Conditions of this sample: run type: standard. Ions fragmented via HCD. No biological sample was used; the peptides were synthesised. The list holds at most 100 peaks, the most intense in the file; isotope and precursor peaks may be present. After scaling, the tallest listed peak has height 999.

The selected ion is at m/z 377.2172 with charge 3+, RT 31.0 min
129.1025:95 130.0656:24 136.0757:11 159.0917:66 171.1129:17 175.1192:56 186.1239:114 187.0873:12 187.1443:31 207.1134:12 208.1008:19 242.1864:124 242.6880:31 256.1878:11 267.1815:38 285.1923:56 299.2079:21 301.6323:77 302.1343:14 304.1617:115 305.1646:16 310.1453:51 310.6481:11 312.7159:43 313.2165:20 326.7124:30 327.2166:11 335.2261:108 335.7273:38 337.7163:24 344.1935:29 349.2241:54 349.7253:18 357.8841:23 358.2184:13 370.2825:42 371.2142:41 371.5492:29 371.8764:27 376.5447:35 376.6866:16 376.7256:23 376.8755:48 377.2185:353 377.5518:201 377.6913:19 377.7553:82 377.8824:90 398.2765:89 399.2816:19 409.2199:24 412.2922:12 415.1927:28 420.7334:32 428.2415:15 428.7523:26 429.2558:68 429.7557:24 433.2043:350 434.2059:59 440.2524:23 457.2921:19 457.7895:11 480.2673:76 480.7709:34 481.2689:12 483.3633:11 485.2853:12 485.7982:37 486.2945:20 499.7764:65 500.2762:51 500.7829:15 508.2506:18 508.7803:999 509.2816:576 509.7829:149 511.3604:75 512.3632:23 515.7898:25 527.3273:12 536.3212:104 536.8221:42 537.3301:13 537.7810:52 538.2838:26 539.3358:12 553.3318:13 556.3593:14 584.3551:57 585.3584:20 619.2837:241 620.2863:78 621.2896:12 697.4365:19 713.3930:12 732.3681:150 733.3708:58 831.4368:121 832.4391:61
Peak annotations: 175.1192 is y1 +R, 304.1617 is y2 +E, 433.2043 is y3 +E, 619.2837 is y4 +W, 310.1453 is y4++, 732.3681 is y5 +L, 831.4368 is y6 +V, 480.2673 is y7++ +K, 508.7803 is y8++ +G, 171.1129 is b2 +LG, 299.2079 is b3 +K, 398.2765 is b4 +V, 511.3604 is b5 +L, 697.4365 is b6 +W, 349.2241 is b6++, 415.1927 is y3-H2O, 208.1008 is y3-H2O++, 301.6323 is y4-NH3++, 499.7764 is y8-H2O++, 370.2825 is a4, 483.3633 is a5, 371.2142 is p-H2O+++, 377.2185 is p+++, 186.1239 is int GK, 285.1923 is int GKV, 159.0917 is imm(W), 302.1343 is y4-NH3++ M+1, 305.1646 is y2 M+1, 310.6481 is y4++ M+1, 349.7253 is b6++ M+1, 371.5492 is p-H2O+++ M+1, 377.5518 is p+++ M+1, 377.8824 is p+++ M+2, 399.2816 is b4 M+1, 434.2059 is y3 M+1, 480.7709 is y7++ M+1, 481.2689 is y7++ M+2, 500.2762 is y8-H2O++ M+1, 509.2816 is y8++ M+1, 509.7829 is y8++ M+2, 512.3632 is b5 M+1, 620.2863 is y4 M+1, 621.2896 is y4 M+2, 733.3708 is y5 M+1, 832.4391 is y6 M+1
Match: LGKVLWEER, probability 99%
Modified residues: none; Chemical formula: C52H84N14O14; Monoisotopic mass: 1128.6291 Da; Bonds covered: 8 of 8; Residues the ladder does not order: none